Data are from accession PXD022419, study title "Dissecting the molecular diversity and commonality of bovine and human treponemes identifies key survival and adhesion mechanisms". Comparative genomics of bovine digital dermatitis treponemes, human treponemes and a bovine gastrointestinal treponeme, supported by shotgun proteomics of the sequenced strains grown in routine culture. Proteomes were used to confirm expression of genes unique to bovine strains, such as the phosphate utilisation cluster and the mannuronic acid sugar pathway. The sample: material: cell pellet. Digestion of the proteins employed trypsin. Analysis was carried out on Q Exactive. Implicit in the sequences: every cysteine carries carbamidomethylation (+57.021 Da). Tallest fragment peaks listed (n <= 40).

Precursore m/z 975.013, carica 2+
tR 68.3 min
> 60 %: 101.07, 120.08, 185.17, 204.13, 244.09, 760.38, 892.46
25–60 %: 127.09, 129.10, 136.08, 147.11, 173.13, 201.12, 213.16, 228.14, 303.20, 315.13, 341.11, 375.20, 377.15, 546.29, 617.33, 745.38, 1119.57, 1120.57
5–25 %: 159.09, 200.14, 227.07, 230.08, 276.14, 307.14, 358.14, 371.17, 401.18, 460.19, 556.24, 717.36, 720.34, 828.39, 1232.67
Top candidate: VIQDNFINIFQANEVGK
Confidence in the match: 99%
Also possible: none
Intensity explained: 66%
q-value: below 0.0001
Observed mass: 1948.011 Da
Labelled peaks:
101.07 immonium Q
120.08 immonium F
129.10 y1-H2O
147.11 y1
185.17 a2
200.14 int(IN-CO)
204.13 y2
213.16 b2
228.14 int(IN)
230.08 int(DN)
244.09 int(QD)
276.14 int(FQ)
303.20 y3
315.13 int(ANE)
358.14 int(QDN)
375.20 int(NFI)
377.15 int(DNF)
546.29 y5
617.33 y6
717.36 b6
745.38 y7
892.46 y8
1119.57 y10
1232.67 y11